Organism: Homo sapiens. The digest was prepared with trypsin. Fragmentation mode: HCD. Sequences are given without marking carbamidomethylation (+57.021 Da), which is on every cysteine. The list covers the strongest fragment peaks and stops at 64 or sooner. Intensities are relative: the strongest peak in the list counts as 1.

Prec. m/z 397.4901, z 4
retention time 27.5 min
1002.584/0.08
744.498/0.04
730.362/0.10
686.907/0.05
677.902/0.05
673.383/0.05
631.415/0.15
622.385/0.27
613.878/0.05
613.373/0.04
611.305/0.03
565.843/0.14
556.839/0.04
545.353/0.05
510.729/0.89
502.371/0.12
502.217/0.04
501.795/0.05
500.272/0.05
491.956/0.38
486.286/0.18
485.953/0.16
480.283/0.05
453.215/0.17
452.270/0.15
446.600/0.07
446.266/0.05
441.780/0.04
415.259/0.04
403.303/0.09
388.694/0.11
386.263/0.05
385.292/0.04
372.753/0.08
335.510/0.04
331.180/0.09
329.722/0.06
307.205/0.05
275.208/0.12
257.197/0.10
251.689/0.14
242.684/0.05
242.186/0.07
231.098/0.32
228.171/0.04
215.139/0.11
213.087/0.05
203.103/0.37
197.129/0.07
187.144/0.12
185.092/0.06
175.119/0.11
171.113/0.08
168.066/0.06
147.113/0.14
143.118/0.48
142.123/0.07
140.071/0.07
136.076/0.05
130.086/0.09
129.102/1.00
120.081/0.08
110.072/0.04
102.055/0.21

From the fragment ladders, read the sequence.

Since the precursor at m/z 397.4901 has charge 4+, its neutral mass is 1585.931 Da.

For the y series, read from the C-terminus and start from water plus a proton (19.018):
y1 147.113: +128.095 = K
y2 275.208: +128.095 = K
y3 403.303: +128.095 = K
y4 502.371: +99.068 = V
y5 631.415: +129.044 = E
y6 744.498: +113.083 = L/I
y8 1002.584: +258.086 = perhaps E + E
From the end of the y ladder to the whole peptide (MH+): 584.35 = a gap (residues unknown)

The steps fix {584.35}{258.086}LEVKKK, where a mass stands for residues that they leave open. L = Leu or Ile.

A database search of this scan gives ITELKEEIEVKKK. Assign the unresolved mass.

- ITELK: calculated 584.353, observed 584.35
- EE: calculated 258.085, observed 258.086
The whole peptide comes to 1585.929 Da, against 1585.931 measured.

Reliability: 99%
Ion assignments:
- 102.055: E immonium
- 129.102: y1-H2O
- 130.086: y1-NH3
- 147.113: y1
- 187.144: a2
- 197.129: b2-H2O
- 215.139: b2
- 251.689: y4++
- 257.197: y2-H2O
- 275.208: y2
- 307.205: y5-H2O++
- 372.753: y6++
- 385.292: y3-H2O
- 403.303: y3
- 415.259: y10+++
- 491.956: y12+++
- 500.272: ELKE internal
- 501.795: y8++
- 502.371: y4
- 556.839: y9-H2O++
- 565.843: y9++
- 622.385: y10++
- 631.415: y5
- 677.902: y11-H2O++
- 686.907: y11++
- 744.498: y6
- 1002.584: y8